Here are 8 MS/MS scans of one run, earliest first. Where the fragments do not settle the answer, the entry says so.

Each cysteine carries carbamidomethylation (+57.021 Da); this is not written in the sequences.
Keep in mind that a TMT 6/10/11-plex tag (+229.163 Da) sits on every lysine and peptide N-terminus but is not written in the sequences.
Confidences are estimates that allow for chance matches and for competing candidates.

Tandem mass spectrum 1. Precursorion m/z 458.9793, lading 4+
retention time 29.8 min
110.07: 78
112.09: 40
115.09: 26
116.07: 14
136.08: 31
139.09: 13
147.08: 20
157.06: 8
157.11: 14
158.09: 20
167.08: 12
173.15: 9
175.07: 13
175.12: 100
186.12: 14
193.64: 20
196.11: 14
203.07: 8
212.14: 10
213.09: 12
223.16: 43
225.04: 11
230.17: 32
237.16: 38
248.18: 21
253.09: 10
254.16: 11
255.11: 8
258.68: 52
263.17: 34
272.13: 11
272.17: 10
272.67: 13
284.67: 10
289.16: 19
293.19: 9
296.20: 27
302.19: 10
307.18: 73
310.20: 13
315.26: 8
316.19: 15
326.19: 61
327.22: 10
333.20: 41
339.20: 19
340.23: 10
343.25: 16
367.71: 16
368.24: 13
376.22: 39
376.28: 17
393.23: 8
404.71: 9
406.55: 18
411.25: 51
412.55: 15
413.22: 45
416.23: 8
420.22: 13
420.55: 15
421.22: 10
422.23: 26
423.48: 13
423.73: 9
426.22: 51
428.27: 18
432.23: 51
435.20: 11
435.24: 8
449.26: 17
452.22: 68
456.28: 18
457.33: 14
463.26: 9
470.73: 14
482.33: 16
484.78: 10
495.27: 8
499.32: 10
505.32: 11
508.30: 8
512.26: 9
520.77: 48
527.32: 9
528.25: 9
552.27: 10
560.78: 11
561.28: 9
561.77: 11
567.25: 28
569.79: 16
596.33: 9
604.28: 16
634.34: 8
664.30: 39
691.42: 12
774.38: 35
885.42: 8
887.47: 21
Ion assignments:
175.12 → y1 +R
428.27 → y3 +PR
263.17 → y4++ +P
343.25 → b1 +I
376.22 → b4++ +RHD
463.26 → b6++ +SS
520.77 → b7++ +D
157.11 → y1-H2O
158.09 → y1-NH3
411.25 → y3-NH3
508.30 → y4-NH3
482.33 → b2-NH3
310.20 → b3-NH3++
367.71 → b4-NH3++
315.26 → a1
110.07 → imm(H)
112.09 → imm(R-NH3)
230.17 → whole tag
Top hit: IRHDSSDTS[Phospho]PPRR
Estimated confidence: favoured
Other contenders: IRHDSSDT[Phospho]SPPRR - outside chance
Protein's organism: Homo sapiens | Precursor neutral mass: 1831.888 Da

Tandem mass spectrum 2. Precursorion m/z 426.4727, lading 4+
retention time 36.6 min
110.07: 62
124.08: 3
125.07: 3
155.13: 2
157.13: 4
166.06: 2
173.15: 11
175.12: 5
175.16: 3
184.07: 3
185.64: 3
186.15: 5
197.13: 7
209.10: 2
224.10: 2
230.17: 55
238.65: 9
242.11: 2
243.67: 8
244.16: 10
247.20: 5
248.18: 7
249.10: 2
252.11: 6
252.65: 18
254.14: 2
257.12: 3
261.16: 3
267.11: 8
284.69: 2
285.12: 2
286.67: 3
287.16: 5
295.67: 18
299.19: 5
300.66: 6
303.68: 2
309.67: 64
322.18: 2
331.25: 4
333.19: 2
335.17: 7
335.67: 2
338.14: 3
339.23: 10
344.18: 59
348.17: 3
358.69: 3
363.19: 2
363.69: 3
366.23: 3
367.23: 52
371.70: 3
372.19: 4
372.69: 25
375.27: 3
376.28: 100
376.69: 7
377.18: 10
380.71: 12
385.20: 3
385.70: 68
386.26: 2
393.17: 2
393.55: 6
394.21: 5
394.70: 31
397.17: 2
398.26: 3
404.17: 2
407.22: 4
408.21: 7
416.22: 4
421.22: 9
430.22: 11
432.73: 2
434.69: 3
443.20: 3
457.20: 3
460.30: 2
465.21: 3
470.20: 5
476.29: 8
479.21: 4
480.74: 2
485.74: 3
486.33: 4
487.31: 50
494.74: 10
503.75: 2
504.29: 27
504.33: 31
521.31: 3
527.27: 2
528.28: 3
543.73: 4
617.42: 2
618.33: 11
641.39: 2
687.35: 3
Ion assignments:
376.28 → y1 +K
504.33 → y2 +Q
617.42 → y3 +L
367.23 → b1 +H
504.29 → b2 +H
252.65 → b2++
618.33 → b3 +N
309.67 → b3++
393.17 → b4++ +S[Phospho]
479.21 → b6++ +TA
543.73 → b7++ +E
443.20 → b9+++ +LQ
487.31 → y2-NH3
244.16 → y2-NH3++
300.66 → b3-H2O++
687.35 → b4-H3PO4
344.18 → b4-H3PO4++
394.70 → b5-H3PO4++
434.69 → b5-H2O++
430.22 → b6-H3PO4++
470.20 → b6-H2O++
494.74 → b7-H3PO4++
339.23 → a1
476.29 → a2
252.11 → internal-HN
110.07 → imm(H)
230.17 → whole tag
Top hit: HHNS[Phospho]TAELQK
Estimated confidence: probable
Chemical formula: C64[13C]8H118N19[15N]2O24P | Matched intensity: 63% | Protein's organism: Homo sapiens | Precursor neutral mass: 1701.862 Da

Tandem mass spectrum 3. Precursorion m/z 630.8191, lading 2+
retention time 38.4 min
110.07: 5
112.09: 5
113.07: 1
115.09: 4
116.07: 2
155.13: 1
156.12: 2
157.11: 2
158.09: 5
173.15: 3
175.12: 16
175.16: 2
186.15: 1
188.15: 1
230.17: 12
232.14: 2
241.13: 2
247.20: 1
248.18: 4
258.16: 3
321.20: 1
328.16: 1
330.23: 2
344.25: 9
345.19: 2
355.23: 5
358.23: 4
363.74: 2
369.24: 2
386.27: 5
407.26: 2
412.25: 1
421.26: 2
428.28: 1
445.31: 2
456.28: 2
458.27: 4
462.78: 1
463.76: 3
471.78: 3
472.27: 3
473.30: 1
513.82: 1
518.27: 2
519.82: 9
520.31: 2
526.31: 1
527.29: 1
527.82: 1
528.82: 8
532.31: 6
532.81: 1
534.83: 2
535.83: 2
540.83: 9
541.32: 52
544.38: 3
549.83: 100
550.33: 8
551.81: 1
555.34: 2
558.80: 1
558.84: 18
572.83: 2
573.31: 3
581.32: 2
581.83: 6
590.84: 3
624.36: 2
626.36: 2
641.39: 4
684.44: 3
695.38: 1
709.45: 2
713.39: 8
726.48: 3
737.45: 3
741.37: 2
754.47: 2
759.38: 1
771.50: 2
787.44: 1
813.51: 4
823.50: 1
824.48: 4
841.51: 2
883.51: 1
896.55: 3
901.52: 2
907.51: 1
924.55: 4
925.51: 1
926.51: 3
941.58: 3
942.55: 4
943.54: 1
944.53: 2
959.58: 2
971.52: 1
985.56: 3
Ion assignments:
175.12 → y1 +R
386.27 → b1 +R
473.30 → b2 +S
157.11 → y1-H2O
158.09 → y1-NH3
258.16 → y2-CH4SO
345.19 → y3-CH4SO
458.27 → y4-CH4SO
456.28 → b2-NH3
555.34 → b3-NH3
641.39 → b4-H3PO4
321.20 → b4-H3PO4++
754.47 → b5-H3PO4
841.51 → b6-H3PO4
421.26 → b6-H3PO4++
445.31 → a2
544.38 → a3
581.83 → precursor-H3PO4++
112.09 → imm(R-NH3)
230.17 → whole tag
Top hit: RSVS[Phospho]LSM[Oxidation]R
Estimated confidence: probable
Chemical formula: C45[13C]4H91N15[15N]O18PS | Matched intensity: 18% | Protein's organism: Homo sapiens | Precursor neutral mass: 1259.624 Da

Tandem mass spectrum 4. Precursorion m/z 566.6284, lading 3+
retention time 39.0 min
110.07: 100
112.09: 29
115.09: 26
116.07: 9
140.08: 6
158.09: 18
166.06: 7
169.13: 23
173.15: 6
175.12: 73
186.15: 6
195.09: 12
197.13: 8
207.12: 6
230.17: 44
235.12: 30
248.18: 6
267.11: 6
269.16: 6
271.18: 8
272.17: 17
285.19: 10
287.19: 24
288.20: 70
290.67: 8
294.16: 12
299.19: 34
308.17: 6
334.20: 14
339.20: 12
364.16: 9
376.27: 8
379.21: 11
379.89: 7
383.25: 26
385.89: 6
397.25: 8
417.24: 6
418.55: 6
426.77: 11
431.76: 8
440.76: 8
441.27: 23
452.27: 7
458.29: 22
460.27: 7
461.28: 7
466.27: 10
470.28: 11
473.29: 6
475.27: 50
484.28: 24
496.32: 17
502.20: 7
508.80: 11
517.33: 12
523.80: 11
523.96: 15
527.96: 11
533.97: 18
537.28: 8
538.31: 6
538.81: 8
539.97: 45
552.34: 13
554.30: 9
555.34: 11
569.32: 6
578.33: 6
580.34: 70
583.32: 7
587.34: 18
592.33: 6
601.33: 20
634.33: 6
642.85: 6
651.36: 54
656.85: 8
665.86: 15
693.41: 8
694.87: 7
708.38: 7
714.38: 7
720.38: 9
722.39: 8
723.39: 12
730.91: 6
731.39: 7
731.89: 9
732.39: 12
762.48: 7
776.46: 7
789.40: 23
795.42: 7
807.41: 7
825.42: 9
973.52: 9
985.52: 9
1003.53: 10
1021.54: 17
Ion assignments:
175.12 → y1 +R
288.20 → y2 +L
417.24 → y3 +E
554.30 → y4 +H
651.36 → y5 +P
287.19 → b1 +G
441.27 → b3 +PG
299.19 → b4++ +R
397.25 → b6++ +PV
440.76 → b7++ +S
158.09 → y1-NH3
271.18 → y2-NH3
537.28 → y4-NH3
634.33 → y5-NH3
720.38 → y6-H3PO4
807.41 → y7-H3PO4
1003.53 → y9-H3PO4
580.34 → b4-NH3
290.67 → b4-NH3++
339.20 → b5-NH3++
776.46 → b6-NH3
431.76 → b7-H2O++
475.27 → b8-H3PO4++
523.80 → b9-H3PO4++
592.33 → b10-H3PO4++
656.85 → b11-H3PO4++
533.97 → precursor-H3PO4+++
169.13 → internal-PV-CO
197.13 → internal-PV
207.12 → internal-PH-CO
235.12 → internal-PH
267.11 → internal-HE
364.16 → internal-PHE
110.07 → imm(H)
112.09 → imm(R-NH3)
230.17 → whole tag
Top hit: GPGRPVSS[Phospho]PHELR
Estimated confidence: probable
Chemical formula: C67[13C]4H118N22[15N]O23P | Matched intensity: 54% | Protein's organism: Homo sapiens | Precursor neutral mass: 1696.863 Da

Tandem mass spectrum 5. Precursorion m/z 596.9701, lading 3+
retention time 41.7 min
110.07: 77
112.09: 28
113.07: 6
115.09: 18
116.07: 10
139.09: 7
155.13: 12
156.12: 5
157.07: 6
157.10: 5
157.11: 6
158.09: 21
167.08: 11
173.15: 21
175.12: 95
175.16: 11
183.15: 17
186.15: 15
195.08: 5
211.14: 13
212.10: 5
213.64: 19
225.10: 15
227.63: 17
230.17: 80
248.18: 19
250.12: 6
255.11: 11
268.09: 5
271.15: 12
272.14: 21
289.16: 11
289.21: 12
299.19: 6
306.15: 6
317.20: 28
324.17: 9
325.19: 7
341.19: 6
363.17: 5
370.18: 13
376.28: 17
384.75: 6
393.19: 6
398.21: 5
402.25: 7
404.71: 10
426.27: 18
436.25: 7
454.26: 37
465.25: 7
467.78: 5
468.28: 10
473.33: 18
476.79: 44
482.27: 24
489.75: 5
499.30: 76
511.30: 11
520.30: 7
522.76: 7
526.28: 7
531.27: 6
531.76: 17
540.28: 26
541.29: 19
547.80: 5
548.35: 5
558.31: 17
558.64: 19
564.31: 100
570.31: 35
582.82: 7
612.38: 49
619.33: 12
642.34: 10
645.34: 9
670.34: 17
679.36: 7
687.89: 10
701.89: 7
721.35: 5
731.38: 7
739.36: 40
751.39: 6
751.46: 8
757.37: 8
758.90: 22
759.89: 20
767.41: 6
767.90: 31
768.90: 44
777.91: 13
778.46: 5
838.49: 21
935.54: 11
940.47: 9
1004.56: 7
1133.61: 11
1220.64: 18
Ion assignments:
175.12 → y1 +R
289.16 → y2 +N
402.25 → y3 +I
499.30 → y4 +P
612.38 → y5 +L
384.75 → y6++ +R
476.79 → y8++ +PS
317.20 → b1 +S
454.26 → b2 +H
227.63 → b2++
541.29 → b3 +S
271.15 → b3++
670.34 → b4 +E
157.11 → y1-H2O
158.09 → y1-NH3
272.14 → y2-NH3
482.27 → y4-NH3
751.46 → y6-NH3
838.49 → y7-NH3
935.54 → y8-NH3
467.78 → y8-H2O++
468.28 → y8-NH3++
511.30 → y9-H3PO4++
619.33 → y11-H3PO4++
436.25 → b2-H2O
739.36 → b5-H3PO4
370.18 → b5-H3PO4++
540.28 → b8-H3PO4++
645.34 → b10-H3PO4++
701.89 → b11-H3PO4++
758.90 → b12-H3PO4++
289.21 → a1
426.27 → a2
642.34 → a4
564.31 → precursor-H3PO4+++
183.15 → internal-LP-CO
211.14 → internal-LP
225.10 → internal-HS
325.19 → internal-PIN
341.19 → internal-PSR
110.07 → imm(H)
112.09 → imm(R-NH3)
230.17 → whole tag
Top hit: SHSES[Phospho]PSRLPINR
Estimated confidence: secure
Chemical formula: C69[13C]4H123N23[15N]O26P | Matched intensity: 63% | Protein's organism: Homo sapiens | Precursor neutral mass: 1787.888 Da

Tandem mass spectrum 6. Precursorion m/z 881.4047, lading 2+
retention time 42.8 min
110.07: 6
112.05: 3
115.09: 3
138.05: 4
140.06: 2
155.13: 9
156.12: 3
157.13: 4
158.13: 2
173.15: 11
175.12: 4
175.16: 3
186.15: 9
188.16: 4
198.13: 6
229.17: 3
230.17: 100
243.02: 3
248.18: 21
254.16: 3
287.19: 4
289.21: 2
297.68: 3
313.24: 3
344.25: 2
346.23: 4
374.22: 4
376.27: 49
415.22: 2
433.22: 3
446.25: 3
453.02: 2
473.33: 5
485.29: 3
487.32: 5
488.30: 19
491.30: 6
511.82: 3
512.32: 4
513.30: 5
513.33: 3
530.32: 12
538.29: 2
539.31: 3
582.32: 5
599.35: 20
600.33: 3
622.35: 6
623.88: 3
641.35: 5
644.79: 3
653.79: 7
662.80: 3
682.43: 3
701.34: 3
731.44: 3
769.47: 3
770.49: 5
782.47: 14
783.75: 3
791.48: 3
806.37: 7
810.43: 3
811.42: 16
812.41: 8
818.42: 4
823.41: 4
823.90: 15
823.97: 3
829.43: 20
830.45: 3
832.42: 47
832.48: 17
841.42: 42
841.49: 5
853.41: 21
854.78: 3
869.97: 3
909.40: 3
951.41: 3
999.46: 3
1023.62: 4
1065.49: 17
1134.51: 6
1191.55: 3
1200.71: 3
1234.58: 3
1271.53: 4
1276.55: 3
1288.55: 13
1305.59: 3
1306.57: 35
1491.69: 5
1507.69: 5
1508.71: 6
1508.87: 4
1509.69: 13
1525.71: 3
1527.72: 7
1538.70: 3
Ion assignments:
376.27 → y1 +K
491.30 → y2 +D
622.35 → y3 +M
853.41 → y5 +AC
1065.49 → y7 +PD
287.19 → b1 +G
374.22 → b2 +S
530.32 → b3 +R
909.40 → b6 +S[Phospho]PD
951.41 → y6-NH3
1134.51 → y8-H3PO4
512.32 → b3-H2O
513.30 → b3-NH3
599.35 → b4-H3PO4
811.42 → b6-H3PO4
1288.55 → b10-H3PO4
644.79 → b10-H3PO4++
346.23 → a2
832.42 → precursor-H3PO4++
230.17 → whole tag
Top hit: GSRS[Phospho]PDACMDK
Estimated confidence: secure
Chemical formula: C62[13C]8H119N18[15N]2O26PS2 | Matched intensity: 42% | Protein's organism: Homo sapiens | Precursor neutral mass: 1760.795 Da

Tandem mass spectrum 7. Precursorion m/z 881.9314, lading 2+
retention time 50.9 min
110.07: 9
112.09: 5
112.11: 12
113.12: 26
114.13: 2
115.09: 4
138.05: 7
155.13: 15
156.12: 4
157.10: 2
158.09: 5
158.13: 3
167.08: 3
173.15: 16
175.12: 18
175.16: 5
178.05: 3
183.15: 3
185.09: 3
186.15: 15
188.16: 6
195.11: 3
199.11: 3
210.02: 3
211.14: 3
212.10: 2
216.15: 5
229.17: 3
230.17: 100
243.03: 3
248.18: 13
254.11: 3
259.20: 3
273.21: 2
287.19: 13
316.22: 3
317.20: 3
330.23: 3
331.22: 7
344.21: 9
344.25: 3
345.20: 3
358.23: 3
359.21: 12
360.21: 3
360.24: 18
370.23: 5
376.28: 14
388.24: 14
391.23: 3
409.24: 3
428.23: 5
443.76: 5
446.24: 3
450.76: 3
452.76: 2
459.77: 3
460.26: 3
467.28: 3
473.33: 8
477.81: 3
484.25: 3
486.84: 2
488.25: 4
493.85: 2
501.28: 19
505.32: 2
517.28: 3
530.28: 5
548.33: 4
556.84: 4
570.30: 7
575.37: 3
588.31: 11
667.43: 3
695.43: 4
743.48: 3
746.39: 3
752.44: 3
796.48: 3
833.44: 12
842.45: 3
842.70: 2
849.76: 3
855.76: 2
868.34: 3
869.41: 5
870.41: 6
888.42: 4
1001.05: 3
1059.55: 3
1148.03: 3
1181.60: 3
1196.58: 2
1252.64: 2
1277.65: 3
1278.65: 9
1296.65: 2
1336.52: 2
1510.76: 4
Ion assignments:
175.12 → y1 +R
501.28 → y4 +PQT
287.19 → b1 +G
388.24 → b2 +T
695.43 → b5 +PPL
796.48 → b6 +T
158.09 → y1-NH3
484.25 → y4-NH3
570.30 → y5-H3PO4
869.41 → y8-H3PO4
1277.65 → y12-H3PO4
370.23 → b2-H2O
467.28 → b3-H2O
259.20 → a1
360.24 → a2
667.43 → a5
112.09 → imm(R-NH3)
230.17 → whole tag
Top hit: GTPPLTPSDS[Phospho]PQTR
Estimated confidence: favoured
Other contenders: GTPPLTPS[Phospho]DSPQTR - outside chance
Protein's organism: Homo sapiens | Precursor neutral mass: 1761.848 Da

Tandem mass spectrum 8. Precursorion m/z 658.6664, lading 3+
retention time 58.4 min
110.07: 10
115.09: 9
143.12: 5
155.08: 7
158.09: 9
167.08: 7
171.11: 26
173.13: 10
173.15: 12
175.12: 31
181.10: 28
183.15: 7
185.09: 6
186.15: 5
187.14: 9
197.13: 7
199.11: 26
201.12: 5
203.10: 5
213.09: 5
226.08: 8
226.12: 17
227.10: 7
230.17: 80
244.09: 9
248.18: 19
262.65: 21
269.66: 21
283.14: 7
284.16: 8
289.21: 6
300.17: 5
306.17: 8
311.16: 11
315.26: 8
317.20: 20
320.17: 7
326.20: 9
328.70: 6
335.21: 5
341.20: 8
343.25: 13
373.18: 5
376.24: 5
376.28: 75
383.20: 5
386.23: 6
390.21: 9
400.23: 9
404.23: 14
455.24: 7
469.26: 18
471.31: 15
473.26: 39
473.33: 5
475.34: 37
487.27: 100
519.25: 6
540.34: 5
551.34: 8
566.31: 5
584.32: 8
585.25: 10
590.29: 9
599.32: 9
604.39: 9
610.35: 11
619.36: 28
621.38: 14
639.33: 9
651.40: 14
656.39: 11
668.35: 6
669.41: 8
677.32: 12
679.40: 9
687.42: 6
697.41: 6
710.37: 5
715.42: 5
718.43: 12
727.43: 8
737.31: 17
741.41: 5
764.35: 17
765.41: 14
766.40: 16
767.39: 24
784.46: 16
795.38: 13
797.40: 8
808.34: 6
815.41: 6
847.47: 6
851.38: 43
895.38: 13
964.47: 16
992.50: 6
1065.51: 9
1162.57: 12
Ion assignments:
376.28 → y1 +K
475.34 → y2 +V
604.39 → y3 +E
718.43 → y4 +N
847.47 → y5 +E
317.20 → b1 +S
404.23 → b2 +S
566.31 → y8-NH3++
386.23 → b2-H2O
473.26 → b3-H3PO4
737.31 → b5-H2O
808.34 → b6-H2O
815.41 → b7-H3PO4
895.38 → b7-H2O
289.21 → a1
376.24 → a2
230.17 → whole tag
Top hit: SSS[Phospho]PSASLTENEVK
Estimated confidence: probable
Chemical formula: C74[13C]8H139N18[15N]2O33P | Matched intensity: 26% | Protein's organism: Homo sapiens | Precursor neutral mass: 1972.977 Da

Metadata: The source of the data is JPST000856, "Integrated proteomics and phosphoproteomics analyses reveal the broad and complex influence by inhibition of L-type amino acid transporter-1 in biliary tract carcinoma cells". The material is from Homo sapiens. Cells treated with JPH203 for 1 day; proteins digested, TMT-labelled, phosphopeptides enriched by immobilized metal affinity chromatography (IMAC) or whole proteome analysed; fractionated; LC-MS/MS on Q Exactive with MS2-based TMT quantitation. Sample conditions: strain: HuCCT1; material: biliary tract cancer cells; extract: IMAC phosphopeptide enrichment. Peptides were generated by digestion with trypsin. Measured on Q Exactive.